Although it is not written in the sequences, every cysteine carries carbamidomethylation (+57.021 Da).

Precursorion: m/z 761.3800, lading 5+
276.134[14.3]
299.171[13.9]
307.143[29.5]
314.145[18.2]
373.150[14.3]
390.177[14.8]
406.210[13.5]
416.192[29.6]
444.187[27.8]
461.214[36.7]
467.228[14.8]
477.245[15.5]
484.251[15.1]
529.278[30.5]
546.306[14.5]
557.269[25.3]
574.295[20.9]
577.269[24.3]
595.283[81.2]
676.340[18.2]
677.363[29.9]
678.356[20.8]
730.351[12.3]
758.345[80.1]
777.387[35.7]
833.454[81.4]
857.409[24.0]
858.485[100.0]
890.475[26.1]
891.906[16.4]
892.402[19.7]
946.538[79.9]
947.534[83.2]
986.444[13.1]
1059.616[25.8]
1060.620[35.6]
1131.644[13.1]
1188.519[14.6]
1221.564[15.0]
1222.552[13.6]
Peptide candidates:
1. HTLDQYVESDYTLLYLHHGLTSDN[Deamidated]KPSLSWLR: 0.75
2. HTLDQYVESDYTLLYLHHGLTSDNKPSLSWLR with an M+1 precursor: 0.15
The extra dalton could be deamidation or an isotope peak.
Protein match: Rho GTPase-activating protein 1 (ARHGAP1, Q07960); Neutral mass: 3801.864 Da
Peak annotations, taking the likeliest candidate: y7 = 858.485 | b5 = 595.283 | b6 = 758.345 | b5-H2O = 577.269 | b7 = 857.409 | b4 = 467.228 | b10 = 1188.519 | y10^3 = 406.210 | b8 = 986.444 | a6 = 730.351

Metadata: In terms of species, the sample is from Homo sapiens. Sample conditions: material: ectopic endometriotic stromal cells; method: SILAC spike-in standard, Q Exactive LC-MS/MS. The peptides result from digestion with trypsin. The experiment used HCD for fragmentation.